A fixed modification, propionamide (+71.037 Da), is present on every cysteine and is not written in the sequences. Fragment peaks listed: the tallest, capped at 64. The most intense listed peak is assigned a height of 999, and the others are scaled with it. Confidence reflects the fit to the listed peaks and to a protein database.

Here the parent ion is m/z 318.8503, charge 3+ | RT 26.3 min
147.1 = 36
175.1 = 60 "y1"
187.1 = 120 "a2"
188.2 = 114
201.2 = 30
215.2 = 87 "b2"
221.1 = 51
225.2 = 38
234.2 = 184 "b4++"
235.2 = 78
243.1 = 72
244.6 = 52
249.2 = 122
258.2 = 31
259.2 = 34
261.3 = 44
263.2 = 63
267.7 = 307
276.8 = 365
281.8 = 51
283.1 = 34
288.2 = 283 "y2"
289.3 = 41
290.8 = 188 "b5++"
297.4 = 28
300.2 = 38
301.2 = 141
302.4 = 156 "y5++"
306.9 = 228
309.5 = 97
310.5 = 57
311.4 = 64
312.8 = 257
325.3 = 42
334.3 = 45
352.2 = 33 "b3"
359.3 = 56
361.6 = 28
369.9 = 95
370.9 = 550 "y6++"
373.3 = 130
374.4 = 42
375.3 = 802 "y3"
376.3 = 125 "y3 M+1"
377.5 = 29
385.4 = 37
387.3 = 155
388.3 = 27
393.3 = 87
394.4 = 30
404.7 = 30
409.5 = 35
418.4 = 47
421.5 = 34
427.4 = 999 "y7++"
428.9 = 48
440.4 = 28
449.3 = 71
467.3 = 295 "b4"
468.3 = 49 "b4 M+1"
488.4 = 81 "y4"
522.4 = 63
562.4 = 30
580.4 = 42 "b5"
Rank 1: TLHDISLR
Probability: 99%
Modified residues: none | Elemental formula: C41H71N13O13 | Precursor error: -0.4 ppm | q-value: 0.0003

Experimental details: Experimental condition: run type: fraction series; organism: Methanosaeta and Candidatus Velamenicoccus archaeovorus (enrichment culture); material: cells; medium: methanogenic medium with limonene as carbon source; fraction: gel slice 10. Enzyme used for proteolysis: trypsin. Spectra were acquired by CID fragmentation; the instrument was LTQ Orbitrap Velos. Fragment tolerance: 0.5 m/z.